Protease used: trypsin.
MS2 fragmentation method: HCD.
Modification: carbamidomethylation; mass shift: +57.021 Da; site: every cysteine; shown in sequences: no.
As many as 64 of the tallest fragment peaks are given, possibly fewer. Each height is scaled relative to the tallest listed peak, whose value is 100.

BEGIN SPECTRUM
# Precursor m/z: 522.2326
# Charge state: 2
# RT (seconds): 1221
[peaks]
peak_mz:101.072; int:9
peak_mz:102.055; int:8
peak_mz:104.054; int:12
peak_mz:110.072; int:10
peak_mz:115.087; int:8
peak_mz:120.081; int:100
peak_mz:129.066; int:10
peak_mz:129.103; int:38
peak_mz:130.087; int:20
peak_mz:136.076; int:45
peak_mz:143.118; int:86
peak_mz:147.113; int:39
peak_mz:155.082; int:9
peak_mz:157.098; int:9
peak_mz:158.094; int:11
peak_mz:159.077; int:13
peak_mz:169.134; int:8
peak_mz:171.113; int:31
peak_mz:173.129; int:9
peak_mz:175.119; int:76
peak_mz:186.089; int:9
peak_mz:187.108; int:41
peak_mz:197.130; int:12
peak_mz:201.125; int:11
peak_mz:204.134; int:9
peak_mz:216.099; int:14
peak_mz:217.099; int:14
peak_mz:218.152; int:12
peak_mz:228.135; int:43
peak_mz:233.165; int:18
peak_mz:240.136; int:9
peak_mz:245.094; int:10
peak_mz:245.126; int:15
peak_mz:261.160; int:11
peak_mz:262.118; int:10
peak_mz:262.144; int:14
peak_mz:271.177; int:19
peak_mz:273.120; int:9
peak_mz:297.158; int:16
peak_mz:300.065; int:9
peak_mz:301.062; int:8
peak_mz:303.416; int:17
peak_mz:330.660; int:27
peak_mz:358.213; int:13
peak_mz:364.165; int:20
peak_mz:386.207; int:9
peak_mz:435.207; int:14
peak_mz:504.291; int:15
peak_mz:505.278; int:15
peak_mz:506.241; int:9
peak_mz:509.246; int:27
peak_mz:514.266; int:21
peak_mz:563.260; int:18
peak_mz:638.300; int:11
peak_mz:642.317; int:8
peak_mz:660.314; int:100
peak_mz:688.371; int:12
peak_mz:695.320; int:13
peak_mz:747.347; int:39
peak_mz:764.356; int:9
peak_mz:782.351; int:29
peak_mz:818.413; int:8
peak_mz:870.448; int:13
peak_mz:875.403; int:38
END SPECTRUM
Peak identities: 120.081 imm F, 175.119 y(1), 136.076 imm Y, 782.351 y(8), 509.246 y(5), 435.207 y(4)-NH3, 695.320 y(7), 158.094 y(1)-NH3, 638.300 y(6), 245.094 b(2)-NH3, 262.118 b(2), 102.055 imm E
Peptide candidates:
1. FNSGEGGGYR, probability 0.99
Modifications: none; Calculated mass: 1042.4468 Da; Precursor mass error: +3.7 ppm; Matched intensity: 26%; Backbone bonds with an ion: 5 of 9; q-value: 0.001; Observed mass: 1042.451 Da; Order not fixed by the main ion series: F1-N2, G6-Y9